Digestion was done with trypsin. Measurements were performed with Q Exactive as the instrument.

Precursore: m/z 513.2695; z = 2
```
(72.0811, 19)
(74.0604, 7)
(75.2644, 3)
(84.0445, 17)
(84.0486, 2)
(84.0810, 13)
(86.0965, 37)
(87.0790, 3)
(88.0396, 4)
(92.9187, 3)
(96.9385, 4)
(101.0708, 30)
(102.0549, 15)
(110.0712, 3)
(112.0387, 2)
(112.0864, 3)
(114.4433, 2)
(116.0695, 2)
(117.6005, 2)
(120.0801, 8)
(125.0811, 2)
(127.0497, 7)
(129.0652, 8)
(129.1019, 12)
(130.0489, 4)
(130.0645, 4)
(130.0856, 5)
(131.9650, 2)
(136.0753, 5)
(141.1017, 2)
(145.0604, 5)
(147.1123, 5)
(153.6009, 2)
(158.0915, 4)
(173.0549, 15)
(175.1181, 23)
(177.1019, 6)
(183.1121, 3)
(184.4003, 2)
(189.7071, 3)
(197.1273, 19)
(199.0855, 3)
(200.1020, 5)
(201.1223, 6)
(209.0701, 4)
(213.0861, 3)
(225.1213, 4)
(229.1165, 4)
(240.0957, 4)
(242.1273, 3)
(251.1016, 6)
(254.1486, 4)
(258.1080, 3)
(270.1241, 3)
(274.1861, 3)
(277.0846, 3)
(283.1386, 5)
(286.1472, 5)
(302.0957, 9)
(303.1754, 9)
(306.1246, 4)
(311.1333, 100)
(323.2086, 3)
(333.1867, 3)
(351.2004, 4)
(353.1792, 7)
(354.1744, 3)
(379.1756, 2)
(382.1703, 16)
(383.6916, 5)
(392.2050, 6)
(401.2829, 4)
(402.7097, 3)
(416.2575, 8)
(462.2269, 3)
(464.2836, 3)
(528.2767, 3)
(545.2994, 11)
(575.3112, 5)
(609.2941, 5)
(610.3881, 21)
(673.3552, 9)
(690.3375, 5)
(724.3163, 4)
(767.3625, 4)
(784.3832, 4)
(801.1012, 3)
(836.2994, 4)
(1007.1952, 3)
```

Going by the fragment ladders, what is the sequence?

The precursor at m/z 513.2695, charge 2+, has a neutral mass of 1024.524 Da.

y-ion ladder, read starting at the C-terminus, from H2O plus a proton (19.018):
y1 175.1181: +156.1003 = R
y2 303.1754: +128.0573 = Q
y3 416.2575: +113.0821 = L/I
y4 545.2994: +129.0419 = E
y5 673.3552: +128.0558 = Q
Beyond the last y ion, up to the whole peptide (MH+): 352.18 = a gap that this step does not resolve

b ladder, read from the N-terminal end, beginning with a proton (1.007):
b 112.0387: +111.0314 = a gap that this step does not resolve
b 225.1213: +113.0826 = L/I
b 353.1792: +128.0579 = Q

That gives (111.0314 Da)LQQELQR; these steps do not settle the rest. I and L are not distinguished.

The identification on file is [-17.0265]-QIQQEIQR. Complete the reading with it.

[-17.0265]-Q weighs 111.032, for the gap of 111.0314.
Its calculated mass is 1024.530 Da, and the precursor gives 1024.524.

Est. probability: 99%
Marked peaks:
- y1, 175.1181
- y2, 303.1754
- y3, 416.2575
- y4, 545.2994
- y5, 673.3552
- b1, 112.0387
- b2, 225.1213
- b3, 353.1792
- y1-NH3, 158.0915
- y2-NH3, 286.1472
- y4-NH3, 528.2767
- y6-NH3, 784.3832
- y6-H2O 2+, 392.2050
- a1, 84.0445
- a2, 197.1273
- imm(L/I), 86.0965
- imm(Q), 101.0708
- imm(E), 102.0549
- imm(R-NH3), 112.0864
Another precursor seems to contribute: M[+15.9949]WDIETGR/2 at m/z 512.23, with y3 333.1867, y4 462.2269, y5 575.3112, y6 690.3375